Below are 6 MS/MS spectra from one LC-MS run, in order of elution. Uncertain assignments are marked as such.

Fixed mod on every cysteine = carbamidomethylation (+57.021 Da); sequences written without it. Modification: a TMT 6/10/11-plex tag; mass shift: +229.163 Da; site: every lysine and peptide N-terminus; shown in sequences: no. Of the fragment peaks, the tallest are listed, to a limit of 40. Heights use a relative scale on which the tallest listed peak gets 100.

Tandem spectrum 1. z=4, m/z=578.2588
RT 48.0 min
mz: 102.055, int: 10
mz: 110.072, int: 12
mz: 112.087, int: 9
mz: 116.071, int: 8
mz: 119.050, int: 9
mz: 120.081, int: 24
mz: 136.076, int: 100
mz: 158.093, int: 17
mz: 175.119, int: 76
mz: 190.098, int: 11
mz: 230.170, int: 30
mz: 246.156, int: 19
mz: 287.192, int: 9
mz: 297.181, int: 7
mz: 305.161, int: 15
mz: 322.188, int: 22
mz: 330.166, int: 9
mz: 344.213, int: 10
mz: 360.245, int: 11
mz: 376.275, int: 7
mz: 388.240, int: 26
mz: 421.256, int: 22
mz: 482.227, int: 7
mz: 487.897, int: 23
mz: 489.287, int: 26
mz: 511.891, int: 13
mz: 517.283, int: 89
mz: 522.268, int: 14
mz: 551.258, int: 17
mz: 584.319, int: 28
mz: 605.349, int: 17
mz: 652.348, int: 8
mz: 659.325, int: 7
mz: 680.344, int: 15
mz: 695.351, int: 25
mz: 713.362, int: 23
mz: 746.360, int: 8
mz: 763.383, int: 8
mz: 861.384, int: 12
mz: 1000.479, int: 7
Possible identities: {"GTEYTM[+15.9949]SGLTTGDEYVFR with a calcium ion in place of two protons (+37.947 Da) (unlocalised)": "90%"}
Taxon: Mus musculus
Fragment matches: immonium Y = 136.076, b3+ = 517.283, y1+ = 175.119, tag ion = 230.170, y4+ = 584.319, b2+ = 388.240, a3+ = 489.287, y5-H2O+ = 695.351, immonium F = 120.081, y5+ = 713.362, y3+ = 421.256, y2+ = 322.188, y1-NH3+ = 158.093, y2-NH3+ = 305.161, b4+ = 680.344, a2+ = 360.245, immonium E = 102.055, b1+ = 287.192, immonium R-NH3 = 112.087, a4+ = 652.348, b5-H2O+ = 763.383

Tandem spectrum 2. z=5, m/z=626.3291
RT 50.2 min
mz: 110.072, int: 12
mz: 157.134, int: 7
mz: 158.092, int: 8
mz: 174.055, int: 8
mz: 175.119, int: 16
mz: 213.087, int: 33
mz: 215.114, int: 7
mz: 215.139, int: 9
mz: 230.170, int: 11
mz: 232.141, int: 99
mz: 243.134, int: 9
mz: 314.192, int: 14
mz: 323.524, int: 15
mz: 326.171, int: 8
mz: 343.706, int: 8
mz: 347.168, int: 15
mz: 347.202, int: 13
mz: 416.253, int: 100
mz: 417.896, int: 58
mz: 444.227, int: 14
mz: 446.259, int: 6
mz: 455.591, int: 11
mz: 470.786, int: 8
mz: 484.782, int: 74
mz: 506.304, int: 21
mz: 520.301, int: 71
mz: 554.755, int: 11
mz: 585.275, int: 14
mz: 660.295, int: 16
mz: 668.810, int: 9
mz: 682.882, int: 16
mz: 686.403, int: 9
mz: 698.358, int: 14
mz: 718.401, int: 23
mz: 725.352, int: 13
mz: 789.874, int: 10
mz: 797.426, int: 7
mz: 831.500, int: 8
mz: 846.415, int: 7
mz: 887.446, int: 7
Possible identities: {"EKDHAPDLALELIDRYEPSEN[+0.9840]GR selected as M+1": "80%"}
Fragment matches: b3++ = 416.253, y2+ = 232.141, b4++ = 484.782, b5++ = 520.301, b7+++ = 417.896, int(PD) = 213.087, b9++ = 718.401, b8++ = 682.882, y1+ = 175.119, y6+ = 660.295, b4+++ = 323.524, y3+ = 347.168, b5+++ = 347.202, y12++ = 725.352, immonium H = 110.072, b8+++ = 455.591, y9++ = 554.755, tag ion = 230.170, y13++ = 789.874, y11++ = 668.810, int(LE) = 243.134, int(LE-CO) = 215.139, int(PDL) = 326.171, b3+ = 831.500, y1-NH3+ = 158.092, y2-NH3+ = 215.114, y14++ = 846.415

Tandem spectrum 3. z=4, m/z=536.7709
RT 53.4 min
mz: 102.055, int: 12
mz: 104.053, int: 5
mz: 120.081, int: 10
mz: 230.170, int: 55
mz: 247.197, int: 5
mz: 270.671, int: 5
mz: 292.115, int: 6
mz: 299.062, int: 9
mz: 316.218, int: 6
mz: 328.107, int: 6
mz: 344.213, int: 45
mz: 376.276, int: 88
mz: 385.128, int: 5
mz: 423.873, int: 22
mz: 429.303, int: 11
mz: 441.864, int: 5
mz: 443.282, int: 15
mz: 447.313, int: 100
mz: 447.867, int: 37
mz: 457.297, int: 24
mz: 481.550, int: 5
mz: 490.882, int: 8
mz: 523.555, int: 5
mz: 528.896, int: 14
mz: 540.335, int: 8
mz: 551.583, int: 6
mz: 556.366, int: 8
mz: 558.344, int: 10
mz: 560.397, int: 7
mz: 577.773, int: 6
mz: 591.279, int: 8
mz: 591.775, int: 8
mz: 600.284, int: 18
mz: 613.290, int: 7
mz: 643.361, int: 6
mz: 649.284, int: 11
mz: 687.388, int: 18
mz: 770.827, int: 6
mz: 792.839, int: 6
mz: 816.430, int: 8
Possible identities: {"NLTEEMAGLDENIAK + a calcium ion in place of two protons (+37.947 Da) (site open)": "90%"}
Fragment matches: y2+ = 447.313, y1+ = 376.276, tag ion = 230.170, b1+ = 344.213, b2+ = 457.297, b4+ = 687.388, immonium E = 102.055, a2+ = 429.303, b3+ = 558.344, b3-H2O+ = 540.335, b5+ = 816.430, y3+ = 560.397, a1+ = 316.218, immonium M = 104.053

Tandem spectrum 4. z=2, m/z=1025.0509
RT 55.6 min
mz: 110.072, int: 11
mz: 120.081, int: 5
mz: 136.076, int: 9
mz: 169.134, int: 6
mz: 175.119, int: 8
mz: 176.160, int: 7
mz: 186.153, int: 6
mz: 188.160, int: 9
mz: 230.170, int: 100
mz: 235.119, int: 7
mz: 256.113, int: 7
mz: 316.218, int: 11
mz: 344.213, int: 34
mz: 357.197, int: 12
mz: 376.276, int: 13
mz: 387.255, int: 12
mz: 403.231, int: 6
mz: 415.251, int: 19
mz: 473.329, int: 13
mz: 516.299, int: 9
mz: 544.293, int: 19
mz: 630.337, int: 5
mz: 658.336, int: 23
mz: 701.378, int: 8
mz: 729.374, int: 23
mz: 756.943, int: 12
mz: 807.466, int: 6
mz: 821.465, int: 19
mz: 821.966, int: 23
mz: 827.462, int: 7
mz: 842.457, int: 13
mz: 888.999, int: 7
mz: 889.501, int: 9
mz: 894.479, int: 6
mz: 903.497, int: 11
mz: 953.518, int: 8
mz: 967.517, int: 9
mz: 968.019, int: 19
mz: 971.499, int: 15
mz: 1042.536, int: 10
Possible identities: {"NAENAIEALKEYEP": "99%"}
PTMs: only the fixed ones; Monoisotopic mass: 2048.0832 Da; Order not fixed by the main ion series: Y12-E13
Fragment matches: tag ion = 230.170, b1+ = 344.213, b4+ = 658.336, b11++ M+1 = 821.966, b5+ = 729.374, b11++ = 821.465, b13++ M+1 = 968.019, b2+ = 415.251, b3+ = 544.293, b7+ = 971.499, b6+ = 842.457, b10++ = 756.943, a2+ = 387.255, a1+ = 316.218, b8+ = 1042.536, immonium Y = 136.076, b13++ = 967.517, a3+ = 516.299, a5+ = 701.378, y5+ = 894.479, a4+ = 630.337

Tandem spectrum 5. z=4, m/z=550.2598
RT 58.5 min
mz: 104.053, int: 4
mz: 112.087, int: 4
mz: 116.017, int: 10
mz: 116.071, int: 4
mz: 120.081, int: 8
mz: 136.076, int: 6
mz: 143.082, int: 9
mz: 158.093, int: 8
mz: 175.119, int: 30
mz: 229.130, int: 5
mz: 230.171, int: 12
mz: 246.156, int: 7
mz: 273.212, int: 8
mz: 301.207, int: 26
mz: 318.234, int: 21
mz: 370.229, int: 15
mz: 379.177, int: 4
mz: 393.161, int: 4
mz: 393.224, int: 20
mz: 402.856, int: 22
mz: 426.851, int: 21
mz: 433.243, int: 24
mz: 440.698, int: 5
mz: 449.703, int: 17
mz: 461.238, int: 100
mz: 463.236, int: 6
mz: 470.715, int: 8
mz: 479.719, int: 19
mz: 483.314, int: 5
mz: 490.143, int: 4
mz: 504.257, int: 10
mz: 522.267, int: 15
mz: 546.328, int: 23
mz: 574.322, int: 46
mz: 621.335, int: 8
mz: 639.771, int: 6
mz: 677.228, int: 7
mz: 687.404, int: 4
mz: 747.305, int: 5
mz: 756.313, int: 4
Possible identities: {"ACLISMGYDLGEVEFAR with a calcium ion in place of two protons (+37.947 Da); the site is not settled": "90%"}
Taxon: Mus musculus
Fragment matches: b2+ = 461.238, b3+ = 574.322, y1+ = 175.119, b1+ = 301.207, a2+ = 433.243, a3+ = 546.328, y3+ = 393.224, y4+ = 522.267, tag ion = 230.171, y4-H2O+ = 504.257, y1-NH3+ = 158.093, immonium F = 120.081, y5+ = 621.335, a1+ = 273.212, y2+ = 246.156, immonium Y = 136.076, y2-NH3+ = 229.130, y13-H2O++ = 747.305, immonium M = 104.053, b4+ = 687.404, immonium R-NH3 = 112.087, y13++ = 756.313

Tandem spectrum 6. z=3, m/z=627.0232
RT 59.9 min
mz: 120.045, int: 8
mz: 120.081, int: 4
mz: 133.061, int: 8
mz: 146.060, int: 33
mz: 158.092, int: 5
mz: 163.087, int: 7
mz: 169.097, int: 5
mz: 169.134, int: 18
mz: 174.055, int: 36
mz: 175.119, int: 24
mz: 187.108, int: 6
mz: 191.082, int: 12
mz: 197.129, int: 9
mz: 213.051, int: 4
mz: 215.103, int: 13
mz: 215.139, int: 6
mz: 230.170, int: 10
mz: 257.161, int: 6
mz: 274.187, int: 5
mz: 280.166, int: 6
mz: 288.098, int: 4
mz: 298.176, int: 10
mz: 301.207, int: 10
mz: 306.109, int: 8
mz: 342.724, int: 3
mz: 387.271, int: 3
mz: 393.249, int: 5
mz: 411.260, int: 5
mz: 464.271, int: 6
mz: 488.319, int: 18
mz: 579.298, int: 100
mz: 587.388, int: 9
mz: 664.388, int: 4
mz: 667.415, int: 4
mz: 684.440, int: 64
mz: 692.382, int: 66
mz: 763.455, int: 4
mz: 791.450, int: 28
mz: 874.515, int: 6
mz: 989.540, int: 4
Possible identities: {"AYDLVVDW[+3.9949]PVTLVR": "90%"}
PTMs: oxidation to kynurenine on W8; Monoisotopic mass: 1878.0454 Da; Taxon: Mus musculus; Order not fixed by the main ion series: none
Fragment matches: b3+ = 579.298, b4+ = 692.382, y6+ = 684.440, b5+ = 791.450, y1+ = 175.119, y4+ = 488.319, int(PV-CO) = 169.134, int(VD) = 215.103, tag ion = 230.170, b1+ = 301.207, int(PVT) = 298.176, y5+ = 587.388, int(PV) = 197.129, int(DW[+3.9949]) = 306.109, y2-NH3+ = 257.161, int(PVT-H2O) = 280.166, int(VD-CO) = 187.108, y7+ = 874.515, b2+ = 464.271, int(TL) = 215.139, y2+ = 274.187, int(PVTL) = 411.260, y1-NH3+ = 158.092, y8+ = 989.540, a4+ = 664.388, a5+ = 763.455, y6-NH3+ = 667.415, y3+ = 387.271, y6++ = 342.724

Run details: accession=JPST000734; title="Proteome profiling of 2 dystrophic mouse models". Species of origin: Mus musculus. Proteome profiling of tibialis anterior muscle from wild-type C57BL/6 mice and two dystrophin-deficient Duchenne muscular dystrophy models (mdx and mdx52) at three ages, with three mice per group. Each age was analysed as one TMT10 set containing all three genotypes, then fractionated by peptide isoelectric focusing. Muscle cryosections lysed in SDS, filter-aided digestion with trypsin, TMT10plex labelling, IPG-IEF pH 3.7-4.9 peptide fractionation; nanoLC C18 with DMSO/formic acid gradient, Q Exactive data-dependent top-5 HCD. Experimental condition: strain: C57BL/6 background; material: tibialis anterior muscle; health: mixed: healthy and Duchenne muscular dystrophy models; time: 16 weeks of age; multiplexed genotypes: wild type, mdx, mdx52 (3 mice each); fraction: IEF fraction 28. Proteins were digested with trypsin. How were the spectra acquired? On Q Exactive, using HCD.